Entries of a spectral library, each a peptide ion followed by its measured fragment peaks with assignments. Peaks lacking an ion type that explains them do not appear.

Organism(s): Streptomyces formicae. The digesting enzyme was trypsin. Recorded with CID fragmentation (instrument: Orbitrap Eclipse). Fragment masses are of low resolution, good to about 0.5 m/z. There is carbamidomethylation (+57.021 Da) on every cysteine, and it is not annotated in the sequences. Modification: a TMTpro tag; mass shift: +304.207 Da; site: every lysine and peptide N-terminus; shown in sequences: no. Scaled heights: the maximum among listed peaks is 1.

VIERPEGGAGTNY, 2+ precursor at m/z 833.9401
404.28|0.199 b1
517.39|0.198 b2
607.38|0.097 b9 2+
646.41|0.207 b3
743.36|0.639 b12 2+
785.48|0.138 b4-NH3
802.66|0.365 b4
825.13|1.000 precursor-H2O 2+
865.38|0.162 y9
1021.39|0.232 y10
1028.61|0.292 b6
1150.67|0.136 y11
1263.61|0.588 y12
1264.53|0.182 y12 iso1
Posterior probability: 0.99

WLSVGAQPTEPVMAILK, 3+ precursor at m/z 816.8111
451.34|0.801 y1
452.31|0.084 y1 iso1
538.36|0.056 y7 2+
563.37|0.052 b8-H2O 2+
564.43|0.913 y2
565.41|0.111 y2 iso1
604.31|0.036 b2
677.50|0.212 y3
687.36|0.055 b10 2+
701.92|0.230 y10 2+
730.49|0.031 y4-H2O
748.57|0.139 y4
776.44|0.048 b12-H2O 2+
785.91|0.083 b12 2+
790.50|0.163 b4
791.47|0.033 b4 iso1
850.96|0.123 b13 2+
879.70|0.087 y14 2+ or y5
886.42|0.605 b14 2+
918.50|0.068 b6
943.00|1.000 b15 2+
999.53|0.604 b16 2+
1046.62|0.577 b7
1047.60|0.178 b7 iso1
1075.67|0.223 y7
1076.66|0.051 y7 iso1
1373.73|0.380 b10
1374.71|0.121 b10 iso1
1402.84|0.068 y10
1403.85|0.031 y10 iso1
Posterior probability: 0.99